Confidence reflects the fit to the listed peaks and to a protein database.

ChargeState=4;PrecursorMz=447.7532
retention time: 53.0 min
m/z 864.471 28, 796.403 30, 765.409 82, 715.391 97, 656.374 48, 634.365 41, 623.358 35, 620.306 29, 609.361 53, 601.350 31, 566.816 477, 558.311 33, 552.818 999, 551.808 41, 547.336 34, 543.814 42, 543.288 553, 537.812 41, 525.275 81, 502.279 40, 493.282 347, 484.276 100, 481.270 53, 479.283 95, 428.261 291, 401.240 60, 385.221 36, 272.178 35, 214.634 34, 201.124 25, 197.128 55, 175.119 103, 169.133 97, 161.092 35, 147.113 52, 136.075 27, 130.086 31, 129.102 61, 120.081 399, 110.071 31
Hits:
* RVEFLRPSFIDGT[-18.0106]IR - 85%
* something unlisted - 15%
Molecular formula: C82H130N24O21
Mass error: -0.3 ppm
Bond coverage: 7 of 14
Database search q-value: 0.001
Source protein: Nectin-1 (Nectin1, Q9JKF6)
Protein positions: 96-110
Protein's organism: Mus musculus
Observed mass: 1786.984 Da
Stretches of unproven order: R1-E3, F4-R6, P7-S8, G12-I14
Ion assignments:
- b2-NH3++, 120.081
- T[-18.0106]I-CO internal, 169.133
- y1, 175.119
- T[-18.0106]I internal, 197.128
- y4++, 214.634
- b3, 385.221
- b6++, 401.240
- y4, 428.261
- b8-H2O++, 484.276
- b8++, 493.282
- y5-H2O, 525.275
- y5, 543.288
- b9++, 566.816
- b10++, 623.358
- y6, 656.374

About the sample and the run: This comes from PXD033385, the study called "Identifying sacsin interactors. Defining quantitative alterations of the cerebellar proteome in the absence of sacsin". Organisms in this study: Homo sapiens and Mus musculus. Sample details: strain: C57BL/6; material: cerebellum; genotype: Sacs knockout; extract: whole tissue lysate (8 M urea); method: Orbitrap Exploris 480. Cleavage enzyme: trypsin. The experiment used HCD for fragmentation.